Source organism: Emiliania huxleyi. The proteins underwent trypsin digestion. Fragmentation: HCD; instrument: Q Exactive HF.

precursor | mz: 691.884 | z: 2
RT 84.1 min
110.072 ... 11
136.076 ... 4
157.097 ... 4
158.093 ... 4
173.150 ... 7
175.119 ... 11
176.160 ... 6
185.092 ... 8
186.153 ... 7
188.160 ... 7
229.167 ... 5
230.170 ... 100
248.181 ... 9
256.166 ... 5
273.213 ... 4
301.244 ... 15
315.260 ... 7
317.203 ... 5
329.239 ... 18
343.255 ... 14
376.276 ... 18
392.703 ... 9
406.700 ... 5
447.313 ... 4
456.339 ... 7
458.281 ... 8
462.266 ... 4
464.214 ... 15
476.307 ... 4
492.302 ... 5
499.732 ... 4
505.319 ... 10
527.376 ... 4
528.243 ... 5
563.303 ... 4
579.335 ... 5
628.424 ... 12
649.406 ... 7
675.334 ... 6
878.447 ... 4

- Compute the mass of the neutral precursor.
  Take the m/z, subtract 1.00728, multiply what remains by 2, and you get 1381.753 Da.

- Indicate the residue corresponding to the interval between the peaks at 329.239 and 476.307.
  Subtraction gives 147.068, which matches the residue mass of phenylalanine (F) (147.068).

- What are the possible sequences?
  - (+229.16)-VFSEADEK(+229.16) [near certain]

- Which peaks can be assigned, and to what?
  tag ion at 230.170; a1 at 301.244; b1 at 329.239; y1 at 376.276; b2 at 476.307; y2 at 505.319; b6 at 878.447

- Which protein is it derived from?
  Uncharacterized protein (EHUX00137_LOCUS36525, A0A7S3TD98), residues 17 to 24; the same sequence is also encoded elsewhere (other genes: 1).

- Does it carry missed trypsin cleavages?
  No site was missed.

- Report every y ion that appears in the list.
  y1 and y2.

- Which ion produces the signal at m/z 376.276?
  mz=376.276; ion=y1; description=the last residue (K), charge 1+